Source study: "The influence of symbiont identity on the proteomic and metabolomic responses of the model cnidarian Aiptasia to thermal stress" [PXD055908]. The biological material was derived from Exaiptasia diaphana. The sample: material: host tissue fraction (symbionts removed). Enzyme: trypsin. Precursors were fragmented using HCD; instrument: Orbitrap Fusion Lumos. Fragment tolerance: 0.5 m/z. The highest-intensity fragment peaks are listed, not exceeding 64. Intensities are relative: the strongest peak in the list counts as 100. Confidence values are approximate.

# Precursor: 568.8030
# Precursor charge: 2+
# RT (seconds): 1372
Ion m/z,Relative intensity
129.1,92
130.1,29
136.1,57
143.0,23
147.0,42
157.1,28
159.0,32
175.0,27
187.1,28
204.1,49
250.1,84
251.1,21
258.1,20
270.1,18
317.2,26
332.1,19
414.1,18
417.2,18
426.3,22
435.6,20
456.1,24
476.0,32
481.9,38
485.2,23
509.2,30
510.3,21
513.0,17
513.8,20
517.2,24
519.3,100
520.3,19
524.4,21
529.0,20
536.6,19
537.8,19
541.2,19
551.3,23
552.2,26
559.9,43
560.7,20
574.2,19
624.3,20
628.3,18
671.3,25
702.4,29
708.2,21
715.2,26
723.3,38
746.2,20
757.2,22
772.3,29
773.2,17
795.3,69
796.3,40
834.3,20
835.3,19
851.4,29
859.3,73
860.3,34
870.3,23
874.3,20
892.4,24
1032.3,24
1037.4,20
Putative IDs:
#1 VGEQVDKYAK [near certain, 99%]
Formula: C50H81N13O17 | Calculated monoisotopic mass: 1135.5873 Da | Precursor mass error: +3.6 ppm | Bond coverage: 7 of 9 | Neutral mass: 1135.591 Da | Order not fixed by the main ion series: K7-A9
Fragment ions: 519.3 -> y9(2+), 129.1 -> a2 or y1-18, 136.1 -> Imm-Y, 559.9 -> p-18(2+), 147.0 -> y1, 723.3 -> y6, 509.2 -> y4, 851.4 -> y7, 157.1 -> b2, 485.2 -> a5, 426.3 -> y7(2+), 1037.4 -> y9, 834.3 -> y7-17, 624.3 -> y5, 258.1 -> a3, 628.3 -> b6, 414.1 -> b4